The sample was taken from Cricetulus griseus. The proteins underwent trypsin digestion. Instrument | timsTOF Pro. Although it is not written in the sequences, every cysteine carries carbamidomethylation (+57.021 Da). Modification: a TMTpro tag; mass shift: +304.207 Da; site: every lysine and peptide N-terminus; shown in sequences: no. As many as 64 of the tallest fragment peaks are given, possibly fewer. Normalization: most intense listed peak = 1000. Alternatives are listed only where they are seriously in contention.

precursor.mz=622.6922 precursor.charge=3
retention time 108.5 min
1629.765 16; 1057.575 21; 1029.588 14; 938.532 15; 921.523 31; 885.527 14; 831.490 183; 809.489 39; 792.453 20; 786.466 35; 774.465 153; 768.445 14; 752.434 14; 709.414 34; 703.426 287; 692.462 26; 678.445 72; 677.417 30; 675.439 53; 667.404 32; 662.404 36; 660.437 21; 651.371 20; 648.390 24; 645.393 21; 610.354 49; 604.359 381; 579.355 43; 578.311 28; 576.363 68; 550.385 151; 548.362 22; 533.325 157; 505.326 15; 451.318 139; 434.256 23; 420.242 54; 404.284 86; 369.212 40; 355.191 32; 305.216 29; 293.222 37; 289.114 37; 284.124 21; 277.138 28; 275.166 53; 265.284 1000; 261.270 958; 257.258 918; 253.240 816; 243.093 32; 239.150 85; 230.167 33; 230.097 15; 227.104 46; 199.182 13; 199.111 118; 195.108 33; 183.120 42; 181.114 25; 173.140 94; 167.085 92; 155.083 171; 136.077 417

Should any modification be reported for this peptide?
Negative.

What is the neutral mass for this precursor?
1865.055 Da, the result of (m/z minus 1.00728) times 3.

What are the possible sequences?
{"DLAVAGPEMQVK": 0.99}

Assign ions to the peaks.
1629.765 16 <?>; 1057.575 21 <b8+>; 1029.588 14 <a8+>; 938.532 15 <y5+>; 921.523 31 <?>; 885.527 14 <?>; 831.490 183 <b6+>; 809.489 39 <y4+>; 792.453 20 <y4-NH3+>; 786.466 35 <?>; 774.465 153 <b5+>; 768.445 14 <?>; 752.434 14 <?>; 709.414 34 <?>; 703.426 287 <b4+>; 692.462 26 <?>; 678.445 72 <y3+>; 677.417 30 <?>; 675.439 53 <?>; 667.404 32 <?>; 662.404 36 <?>; 660.437 21 <y3-H2O+>; 651.371 20 <?>; 648.390 24 <?>; 645.393 21 <?>; 610.354 49 <?>; 604.359 381 <b3+>; 579.355 43 <?>; 578.311 28 <?>; 576.363 68 <a3+>; 550.385 151 <y2+>; 548.362 22 <?>; 533.325 157 <b2+>; 505.326 15 <a2+>; 451.318 139 <y1+>; 434.256 23 <?>; 420.242 54 <b1+>; 404.284 86 <?>; 369.212 40 <?>; 355.191 32 <?>; 305.216 29 <cleaved tag>; 293.222 37 <?>; 289.114 37 <?>; 284.124 21 <int GPE>; 277.138 28 <?>; 275.166 53 <?>; 265.284 1000 <?>; 261.270 958 <?>; 257.258 918 <?>; 253.240 816 <?>; 243.093 32 <?>; 239.150 85 <?>; 230.167 33 <?>; 230.097 15 <?>; 227.104 46 <?>; 199.182 13 <?>; 199.111 118 <?>; 195.108 33 <?>; 183.120 42 <?>; 181.114 25 <?>; 173.140 94 <?>; 167.085 92 <?>; 155.083 171 <?>; 136.077 417 <?>

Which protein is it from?
Major vault protein (Mvp, A0A9J7JHQ7), residues 809 to 820; the same sequence is also encoded elsewhere (other genes: 2).

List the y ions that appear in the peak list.
y1, y2, y3, y4 and y5.

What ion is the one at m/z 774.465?
The peak at m/z 774.465 is the ion b5+, which here means the first 5 residues (DLAVA), charge 1+.

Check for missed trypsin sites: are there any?
None present.